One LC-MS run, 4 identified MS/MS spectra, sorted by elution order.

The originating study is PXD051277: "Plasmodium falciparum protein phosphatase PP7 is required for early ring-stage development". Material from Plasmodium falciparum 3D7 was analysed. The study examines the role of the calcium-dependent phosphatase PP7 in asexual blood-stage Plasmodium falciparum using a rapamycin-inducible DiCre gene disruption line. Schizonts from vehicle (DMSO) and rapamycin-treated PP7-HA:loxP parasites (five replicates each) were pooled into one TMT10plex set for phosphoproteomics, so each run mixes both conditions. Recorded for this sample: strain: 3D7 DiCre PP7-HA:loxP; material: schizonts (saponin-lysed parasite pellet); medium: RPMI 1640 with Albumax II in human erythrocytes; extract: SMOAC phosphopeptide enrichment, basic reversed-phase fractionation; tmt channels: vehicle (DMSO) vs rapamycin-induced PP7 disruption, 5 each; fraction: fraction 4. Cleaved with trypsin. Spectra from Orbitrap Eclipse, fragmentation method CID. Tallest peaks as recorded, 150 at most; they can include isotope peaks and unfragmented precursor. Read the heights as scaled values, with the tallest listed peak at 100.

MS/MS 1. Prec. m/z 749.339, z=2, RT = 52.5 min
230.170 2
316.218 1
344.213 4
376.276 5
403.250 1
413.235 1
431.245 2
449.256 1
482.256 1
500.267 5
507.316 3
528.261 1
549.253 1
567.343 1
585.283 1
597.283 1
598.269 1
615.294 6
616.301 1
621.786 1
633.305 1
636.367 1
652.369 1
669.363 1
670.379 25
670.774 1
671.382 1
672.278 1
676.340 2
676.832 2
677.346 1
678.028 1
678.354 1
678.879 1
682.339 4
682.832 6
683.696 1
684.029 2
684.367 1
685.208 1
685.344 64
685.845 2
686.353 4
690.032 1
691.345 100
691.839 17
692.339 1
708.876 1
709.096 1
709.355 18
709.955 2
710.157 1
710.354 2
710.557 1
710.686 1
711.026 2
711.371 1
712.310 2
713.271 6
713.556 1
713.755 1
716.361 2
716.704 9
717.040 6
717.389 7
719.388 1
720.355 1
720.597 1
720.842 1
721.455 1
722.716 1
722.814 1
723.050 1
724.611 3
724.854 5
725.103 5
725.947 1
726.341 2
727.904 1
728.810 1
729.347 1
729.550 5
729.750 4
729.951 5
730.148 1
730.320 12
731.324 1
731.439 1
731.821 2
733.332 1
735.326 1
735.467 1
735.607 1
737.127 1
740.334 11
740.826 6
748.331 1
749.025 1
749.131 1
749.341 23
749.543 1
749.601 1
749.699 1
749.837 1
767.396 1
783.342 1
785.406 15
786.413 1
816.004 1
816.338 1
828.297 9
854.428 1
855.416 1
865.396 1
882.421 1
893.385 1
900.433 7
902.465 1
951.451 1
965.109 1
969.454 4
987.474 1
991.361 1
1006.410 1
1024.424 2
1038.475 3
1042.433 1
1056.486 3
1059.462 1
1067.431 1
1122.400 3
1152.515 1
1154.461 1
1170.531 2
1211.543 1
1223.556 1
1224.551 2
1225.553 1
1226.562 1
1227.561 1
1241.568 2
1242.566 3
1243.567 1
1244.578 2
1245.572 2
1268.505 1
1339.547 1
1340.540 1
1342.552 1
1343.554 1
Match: [TMT6plex]-NSS[Phospho]DDYMK[TMT6plex], 99%
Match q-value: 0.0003; Source protein: Major facilitator superfamily domain-containing protein, putative (PF3D7_1203400, Q8I611); Position in protein: 919-926; Species: Plasmodium falciparum
Ion assignments: 230.17 [cleaved tag], 316.22 [a(1)], 344.21 [b(1)], 376.28 [y(1)], 403.25 [a(2)], 413.24 [b(2)-H2O], 431.25 [b(2)], 500.27 [b(3)-H3PO4], 507.32 [y(2)], 615.29 [b(4)-H3PO4], 616.30 [b(4)-H3PO4 13C], 652.37 [y(3)-H2O], 670.38 [y(3)], 671.38 [y(3) 13C], 713.27 [b(4)], 730.32 [b(5)-H3PO4], 731.32 [b(5)-H3PO4 13C], 740.33 [precursor-H2O^2], 740.83 [precursor-NH3^2], 749.34 [precursor^2], 767.40 [y(4)-H2O], 785.41 [y(4)], 786.41 [y(4) 13C], 828.30 [b(5)], 882.42 [y(5)-H2O], 893.39 [b(6)-H3PO4], 900.43 [y(5)], 969.45 [y(6)-H3PO4], 991.36 [b(6)], 1024.42 [b(7)-H3PO4], 1056.49 [y(7)-H3PO4], 1067.43 [y(6)], 1122.40 [b(7)], 1154.46 [y(7)]

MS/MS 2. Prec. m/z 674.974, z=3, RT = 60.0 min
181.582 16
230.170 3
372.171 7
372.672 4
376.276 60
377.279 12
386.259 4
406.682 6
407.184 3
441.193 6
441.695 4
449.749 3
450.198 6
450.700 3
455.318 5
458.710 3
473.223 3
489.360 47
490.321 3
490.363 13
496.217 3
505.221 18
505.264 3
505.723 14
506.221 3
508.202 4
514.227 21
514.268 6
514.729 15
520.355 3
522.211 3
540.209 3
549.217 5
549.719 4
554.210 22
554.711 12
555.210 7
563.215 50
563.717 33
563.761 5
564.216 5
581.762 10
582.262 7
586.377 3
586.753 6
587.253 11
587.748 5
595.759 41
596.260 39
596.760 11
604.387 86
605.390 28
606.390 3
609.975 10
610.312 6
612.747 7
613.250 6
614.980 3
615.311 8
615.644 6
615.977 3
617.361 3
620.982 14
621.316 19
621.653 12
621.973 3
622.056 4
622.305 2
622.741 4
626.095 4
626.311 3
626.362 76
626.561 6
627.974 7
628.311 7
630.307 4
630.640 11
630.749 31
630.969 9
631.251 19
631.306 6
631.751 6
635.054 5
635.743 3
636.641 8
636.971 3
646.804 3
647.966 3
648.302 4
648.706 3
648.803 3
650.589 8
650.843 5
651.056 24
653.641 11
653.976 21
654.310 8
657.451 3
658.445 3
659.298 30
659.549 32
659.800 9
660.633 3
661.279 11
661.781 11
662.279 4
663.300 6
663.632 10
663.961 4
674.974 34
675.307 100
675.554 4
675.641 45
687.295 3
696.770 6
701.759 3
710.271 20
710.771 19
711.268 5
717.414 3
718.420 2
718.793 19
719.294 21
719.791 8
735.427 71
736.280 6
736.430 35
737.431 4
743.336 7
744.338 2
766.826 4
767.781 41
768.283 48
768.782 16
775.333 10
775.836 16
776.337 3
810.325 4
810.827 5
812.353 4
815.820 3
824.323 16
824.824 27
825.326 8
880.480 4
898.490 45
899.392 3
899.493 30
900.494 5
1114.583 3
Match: [TMT6plex]-M[Oxidation]HNDS[Phospho]SQYMDLK[TMT6plex], 95%
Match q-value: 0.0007; Source protein: GTP-binding protein, putative (PF3D7_1462300, Q8IKL1); Position in protein: 1318-1329; Species: Plasmodium falciparum
Ion assignments: 230.17 [cleaved tag], 372.17 [b(4)^2], 372.67 [b(4)^2 13C], 376.28 [y(1)], 377.28 [y(1) 13C], 406.68 [b(5)-H3PO4^2], 407.18 [b(5)-H3PO4^2 13C], 449.75 [y(5)^2], 450.20 [b(6)-H3PO4^2], 450.70 [b(6)-H3PO4^2 13C], 489.36 [y(2)], 490.36 [y(2) 13C], 505.26 [y(6)-NH3^2], 514.23 [b(7)-H3PO4^2], 514.27 [b(2)], 514.73 [b(7)-H3PO4^2 13C], 554.21 [b(7)-H2O^2], 554.71 [b(7)-H2O^2 13C], 555.21 [b(7)-H2O^2 13C2], 563.22 [b(7)^2], 563.72 [b(7)^2 13C], 564.22 [b(7)^2 13C2], 586.38 [y(3)-H2O], 595.76 [b(8)-H3PO4^2], 596.26 [b(8)-H3PO4^2 13C], 596.76 [b(8)-H3PO4^2 13C2], 604.39 [y(3)], 605.39 [y(3) 13C], 606.39 [y(3) 13C2], 635.74 [b(8)-H2O^2], 653.64 [precursor-CH4SO^3], 653.98 [precursor-CH4SO^3 13C], 654.31 [precursor-CH4SO^3 13C2], 661.28 [b(9)-H3PO4^2], 661.78 [b(9)-H3PO4^2 13C], 662.28 [b(9)-H3PO4^2 13C2], 674.97 [precursor^3], 701.76 [b(9)-NH3^2], 710.27 [b(9)^2], 710.77 [b(9)^2 13C], 711.27 [b(9)^2 13C2], 717.41 [y(4)-H2O], 718.42 [y(4)-H2O 13C], 718.79 [b(10)-H3PO4^2], 719.29 [b(10)-H3PO4^2 13C], 719.79 [b(10)-H3PO4^2 13C2], 735.43 [y(4)], 736.43 [y(4) 13C], 737.43 [y(4) 13C2], 743.34 [b(4)], 744.34 [b(4) 13C], 767.78 [b(10)^2], 768.28 [b(10)^2 13C], 768.78 [b(10)^2 13C2], 775.33 [b(11)-H3PO4^2], 775.84 [b(11)-H3PO4^2 13C], 776.34 [b(11)-H3PO4^2 13C2], 812.35 [b(5)-H3PO4], 824.32 [b(11)^2], 824.82 [b(11)^2 13C], 825.33 [b(11)^2 13C2], 880.48 [y(5)-H2O], 898.49 [y(5)], 899.39 [b(6)-H3PO4], 899.49 [y(5) 13C], 900.49 [y(5) 13C2]

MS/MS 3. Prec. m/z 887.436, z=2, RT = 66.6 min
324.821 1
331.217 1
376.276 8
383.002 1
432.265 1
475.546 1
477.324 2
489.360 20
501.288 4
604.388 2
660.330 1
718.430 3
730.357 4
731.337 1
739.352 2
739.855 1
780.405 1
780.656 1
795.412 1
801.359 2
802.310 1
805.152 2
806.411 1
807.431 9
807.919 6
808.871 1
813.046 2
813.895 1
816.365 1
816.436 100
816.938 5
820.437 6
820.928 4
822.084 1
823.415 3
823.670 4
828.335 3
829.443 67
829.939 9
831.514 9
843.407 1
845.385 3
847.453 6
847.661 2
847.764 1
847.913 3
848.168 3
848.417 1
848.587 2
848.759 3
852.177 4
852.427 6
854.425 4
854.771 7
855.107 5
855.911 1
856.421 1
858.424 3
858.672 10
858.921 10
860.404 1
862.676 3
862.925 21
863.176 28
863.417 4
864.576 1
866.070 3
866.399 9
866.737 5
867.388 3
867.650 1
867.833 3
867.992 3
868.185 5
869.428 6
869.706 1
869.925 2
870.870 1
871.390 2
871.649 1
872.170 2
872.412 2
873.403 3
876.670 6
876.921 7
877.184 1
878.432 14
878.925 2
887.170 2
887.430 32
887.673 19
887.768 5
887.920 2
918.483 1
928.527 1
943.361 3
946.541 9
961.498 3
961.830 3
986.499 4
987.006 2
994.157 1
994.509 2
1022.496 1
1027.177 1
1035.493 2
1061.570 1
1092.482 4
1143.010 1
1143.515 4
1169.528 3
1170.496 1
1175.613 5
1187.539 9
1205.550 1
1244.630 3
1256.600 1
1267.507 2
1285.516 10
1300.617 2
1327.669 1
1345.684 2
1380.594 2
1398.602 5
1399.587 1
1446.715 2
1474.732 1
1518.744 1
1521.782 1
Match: [TMT6plex]-TTS[Phospho]NDDINDIK[TMT6plex], 98%
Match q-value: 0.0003; Source protein: Basal complex protein BCP1 (PF3D7_1436200, Q8ILA2); Position in protein: 378-388; Species: Plasmodium falciparum
Ion assignments: 331.22 [b(1)], 376.28 [y(1)], 432.27 [b(2)], 489.36 [y(2)], 501.29 [b(3)-H3PO4], 604.39 [y(3)], 718.43 [y(4)], 730.36 [b(5)-H3PO4], 828.34 [b(5)], 831.51 [y(5)], 845.39 [b(6)-H3PO4], 878.43 [precursor-H2O^2], 928.53 [y(6)-H2O], 943.36 [b(6)], 946.54 [y(6)], 1061.57 [y(7)], 1170.50 [b(8)], 1175.61 [y(8)], 1187.54 [b(9)-H3PO4], 1244.63 [y(9)-H3PO4], 1267.51 [b(9)-H2O], 1285.52 [b(9)], 1300.62 [b(10)-H3PO4], 1345.68 [y(10)-H3PO4], 1380.59 [b(10)-H2O], 1398.60 [b(10)]

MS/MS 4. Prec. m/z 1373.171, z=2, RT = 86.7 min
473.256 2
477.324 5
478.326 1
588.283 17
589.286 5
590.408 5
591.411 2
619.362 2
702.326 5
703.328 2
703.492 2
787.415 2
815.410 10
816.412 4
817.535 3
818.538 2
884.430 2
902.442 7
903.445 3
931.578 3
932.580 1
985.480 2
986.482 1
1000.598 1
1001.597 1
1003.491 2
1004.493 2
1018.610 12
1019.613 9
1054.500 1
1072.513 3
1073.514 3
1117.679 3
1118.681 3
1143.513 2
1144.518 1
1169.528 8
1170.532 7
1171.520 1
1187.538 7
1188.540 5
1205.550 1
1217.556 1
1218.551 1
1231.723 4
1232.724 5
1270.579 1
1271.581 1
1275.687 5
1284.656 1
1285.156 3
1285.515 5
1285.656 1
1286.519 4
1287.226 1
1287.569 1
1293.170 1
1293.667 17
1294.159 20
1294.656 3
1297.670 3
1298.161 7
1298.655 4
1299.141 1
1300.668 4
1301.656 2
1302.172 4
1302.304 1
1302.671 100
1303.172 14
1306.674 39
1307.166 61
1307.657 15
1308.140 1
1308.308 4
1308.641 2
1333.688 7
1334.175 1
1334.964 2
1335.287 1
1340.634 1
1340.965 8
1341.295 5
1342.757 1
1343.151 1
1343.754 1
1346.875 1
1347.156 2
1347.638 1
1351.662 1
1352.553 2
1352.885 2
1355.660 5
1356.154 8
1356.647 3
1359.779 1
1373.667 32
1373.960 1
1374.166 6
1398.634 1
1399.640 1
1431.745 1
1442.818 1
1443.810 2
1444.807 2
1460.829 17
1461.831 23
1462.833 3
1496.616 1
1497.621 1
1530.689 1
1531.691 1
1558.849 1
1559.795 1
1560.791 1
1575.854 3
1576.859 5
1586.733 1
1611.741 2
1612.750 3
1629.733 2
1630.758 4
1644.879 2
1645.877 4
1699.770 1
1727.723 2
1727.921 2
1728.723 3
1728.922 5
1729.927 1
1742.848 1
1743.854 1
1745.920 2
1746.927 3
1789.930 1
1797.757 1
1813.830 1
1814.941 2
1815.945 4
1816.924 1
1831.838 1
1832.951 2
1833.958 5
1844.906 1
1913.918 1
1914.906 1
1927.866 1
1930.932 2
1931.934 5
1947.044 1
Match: [TMT6plex]-NEDNISTS[Phospho]DTQNVSNNIITK[TMT6plex], 98%
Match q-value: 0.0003; Source protein: RNA helicase (PF3D7_1459000, Q8IKP1); Position in protein: 184-203; Species: Plasmodium falciparum
Ion assignments: 473.26 [b(2)], 477.32 [y(2)], 478.33 [y(2) 13C], 588.28 [b(3)], 589.29 [b(3) 13C], 590.41 [y(3)], 591.41 [y(3) 13C], 702.33 [b(4)], 703.33 [b(4) 13C], 703.49 [y(4)], 787.42 [a(5)], 815.41 [b(5)], 816.41 [b(5) 13C], 817.54 [y(5)], 818.54 [y(5) 13C], 884.43 [b(6)-H2O], 902.44 [b(6)], 903.45 [b(6) 13C], 931.58 [y(6)], 932.58 [y(6) 13C], 985.48 [b(7)-H2O], 986.48 [b(7)-H2O 13C], 1000.60 [y(7)-H2O], 1001.60 [y(7)-H2O 13C], 1003.49 [b(7)], 1004.49 [b(7) 13C], 1018.61 [y(7)], 1019.61 [y(7) 13C], 1072.51 [b(8)-H3PO4], 1073.51 [b(8)-H3PO4 13C], 1117.68 [y(8)], 1118.68 [y(8) 13C], 1187.54 [b(9)-H3PO4], 1188.54 [b(9)-H3PO4 13C], 1231.72 [y(9)], 1232.72 [y(9) 13C], 1285.52 [b(9)], 1286.52 [b(9) 13C], 1342.76 [y(10)-NH3], 1343.75 [y(10)-NH3 13C], 1359.78 [y(10)], 1442.82 [y(11)-H2O], 1443.81 [y(11)-NH3], 1444.81 [y(11)-NH3 13C], 1460.83 [y(11)], 1461.83 [y(11) 13C], 1462.83 [y(11) 13C2], 1496.62 [b(11)-H2O], 1497.62 [b(11)-H2O 13C], 1530.69 [b(12)-H3PO4], 1531.69 [b(12)-H3PO4 13C], 1575.85 [y(12)], 1576.86 [y(12) 13C], 1644.88 [y(13)-H3PO4], 1645.88 [y(13)-H3PO4 13C], 1727.72 [b(13)], 1728.72 [b(13) 13C], 1742.85 [y(13)], 1743.85 [y(13) 13C], 1745.92 [y(14)-H3PO4], 1746.93 [y(14)-H3PO4 13C], 1832.95 [y(15)-H3PO4], 1913.92 [y(15)-NH3], 1914.91 [y(15)-NH3 13C], 1930.93 [y(15)]